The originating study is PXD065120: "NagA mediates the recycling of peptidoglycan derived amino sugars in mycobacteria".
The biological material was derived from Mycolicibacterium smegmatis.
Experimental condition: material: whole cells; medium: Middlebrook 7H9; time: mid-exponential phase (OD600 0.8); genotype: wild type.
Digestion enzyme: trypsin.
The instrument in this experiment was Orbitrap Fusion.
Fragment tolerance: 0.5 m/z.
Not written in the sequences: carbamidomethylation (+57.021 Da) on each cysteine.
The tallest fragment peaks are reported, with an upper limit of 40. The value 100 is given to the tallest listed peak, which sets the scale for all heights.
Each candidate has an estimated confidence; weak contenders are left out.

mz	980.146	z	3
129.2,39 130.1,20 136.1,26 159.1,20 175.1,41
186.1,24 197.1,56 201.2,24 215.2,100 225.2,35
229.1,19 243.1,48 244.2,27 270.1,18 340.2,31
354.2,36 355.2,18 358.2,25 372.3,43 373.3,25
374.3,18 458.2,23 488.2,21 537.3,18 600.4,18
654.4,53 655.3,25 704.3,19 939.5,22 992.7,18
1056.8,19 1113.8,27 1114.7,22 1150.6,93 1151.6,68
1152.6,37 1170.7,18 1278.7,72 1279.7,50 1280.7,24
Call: EIELDIDEGADMVMVKPAMSYLDVVR
Estimated confidence: 90%
Formula: C127H208N30O43S3; Matched intensity: 54%; Bonds covered: 10 of 25; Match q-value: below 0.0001; Protein match: Delta-aminolevulinic acid dehydratase (hemB, A0QR20); Protein positions: 236-261; Measured neutral mass: 2937.416 Da; Order taken from the database: E1-I2, L4-D5, E8-V15, P17-L22
Labelled peaks: [(136.1, "imm Y"), (175.1, "y1"), (215.2, "a2"), (225.2, "b2-H2O"), (243.1, "b2"), (354.2, "b3-H2O"), (372.3, "b3"), (373.3, "y3"), (488.2, "y4"), (600.4, "b5"), (704.3, "y19^3"), (1113.8, "y20^2"), (1150.6, "y10"), (1151.6, "y10 isotope"), (1278.7, "y11"), (1279.7, "y11 isotope")]